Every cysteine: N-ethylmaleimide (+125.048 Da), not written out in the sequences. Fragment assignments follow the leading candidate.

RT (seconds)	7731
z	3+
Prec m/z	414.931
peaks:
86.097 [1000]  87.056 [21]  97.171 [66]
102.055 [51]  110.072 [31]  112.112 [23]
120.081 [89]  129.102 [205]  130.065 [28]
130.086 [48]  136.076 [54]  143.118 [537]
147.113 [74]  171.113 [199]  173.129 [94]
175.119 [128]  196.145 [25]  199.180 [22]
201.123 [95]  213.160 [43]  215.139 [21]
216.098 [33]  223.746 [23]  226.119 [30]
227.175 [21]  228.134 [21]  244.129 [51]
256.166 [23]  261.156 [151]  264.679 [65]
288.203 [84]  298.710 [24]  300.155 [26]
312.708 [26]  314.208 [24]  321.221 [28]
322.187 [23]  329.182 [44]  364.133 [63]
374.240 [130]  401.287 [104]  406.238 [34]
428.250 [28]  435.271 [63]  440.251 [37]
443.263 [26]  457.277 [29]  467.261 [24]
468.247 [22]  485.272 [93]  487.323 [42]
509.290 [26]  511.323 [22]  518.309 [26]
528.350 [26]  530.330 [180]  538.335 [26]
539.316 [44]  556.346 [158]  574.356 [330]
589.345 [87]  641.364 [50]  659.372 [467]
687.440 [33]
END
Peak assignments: {"imm L/I": 86.097, "y5": 574.356, "y1-H2O": 129.102, "b5": 556.346, "y2": 261.156, "y3": 374.240, "y1": 147.113, "y2-NH3": 244.129, "y1-NH3": 130.086, "b5-NH3": 539.316, "internal TNL": 329.182, "y4": 487.323, "y6": 687.440, "internal KTNL": 457.277, "internal NLIS": 428.250, "b5-H2O": 538.335, "b4": 443.263, "a5": 528.350, "internal LIS": 314.208, "imm N": 87.056}
Candidate: VKTNLISLLNK (secure)
Monoisotopic mass: 1241.7707 Da
Share of listed intensity explained: 44%
Bond coverage: 7 of 10
Protein's organism: Drosophila melanogaster
Neutral mass: 1241.771 Da

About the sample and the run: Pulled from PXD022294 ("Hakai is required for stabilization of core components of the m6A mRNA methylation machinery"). The sample originates from Drosophila melanogaster. Sample conditions: strain: S2R+; material: cells; genotype: control knockdown (lacZ dsRNA). Proteins were cut into peptides with trypsin. Acquired on Q Exactive Plus with HCD.